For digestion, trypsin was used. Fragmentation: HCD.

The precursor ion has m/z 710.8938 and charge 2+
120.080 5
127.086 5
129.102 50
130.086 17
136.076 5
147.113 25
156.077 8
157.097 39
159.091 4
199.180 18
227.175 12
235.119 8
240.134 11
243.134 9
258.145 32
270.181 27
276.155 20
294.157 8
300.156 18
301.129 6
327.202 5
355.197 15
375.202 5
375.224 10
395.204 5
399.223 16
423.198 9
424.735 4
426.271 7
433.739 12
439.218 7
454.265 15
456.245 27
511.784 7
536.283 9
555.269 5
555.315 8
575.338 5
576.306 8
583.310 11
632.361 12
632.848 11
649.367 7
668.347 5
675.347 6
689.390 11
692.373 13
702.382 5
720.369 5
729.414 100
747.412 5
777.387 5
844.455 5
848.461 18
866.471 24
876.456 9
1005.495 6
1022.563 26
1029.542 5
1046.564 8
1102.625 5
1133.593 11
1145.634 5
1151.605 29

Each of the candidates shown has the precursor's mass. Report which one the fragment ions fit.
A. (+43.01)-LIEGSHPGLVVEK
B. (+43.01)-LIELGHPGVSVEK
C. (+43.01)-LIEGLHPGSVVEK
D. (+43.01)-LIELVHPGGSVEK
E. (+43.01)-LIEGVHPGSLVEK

Candidate E: (+43.01)-LIEGVHPGSLVEK.

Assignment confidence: 0.99
Fragment annotation:
m/z 129.102: a1
m/z 130.086: y1-NH3
m/z 147.113: y1
m/z 157.097: b1
m/z 235.119: int. HP
m/z 243.134: int. IE
m/z 258.145: y2-H2O
m/z 270.181: b2
m/z 276.155: y2
m/z 294.157: int. GVH
m/z 300.156: int. IEG
m/z 355.197: int. PGSL
m/z 375.224: y3
m/z 399.223: b3
m/z 423.198: int. EGVH
m/z 424.735: y8-H2O(2+)
m/z 433.739: y8(2+)
m/z 454.265: int. PGSLV
m/z 456.245: b4
m/z 511.784: y10(2+)
m/z 555.315: b5
m/z 575.338: y5
m/z 576.306: y11(2+)
m/z 583.310: int. PGSLVE
m/z 632.361: y6
m/z 632.848: y12(2+)
m/z 692.373: b6
m/z 702.382: parent-NH3(2+)
m/z 729.414: y7
m/z 848.461: y8-H2O
m/z 866.471: y8
m/z 1022.563: y10
m/z 1046.564: b10
m/z 1133.593: y11-H2O
m/z 1145.634: b11
m/z 1151.605: y11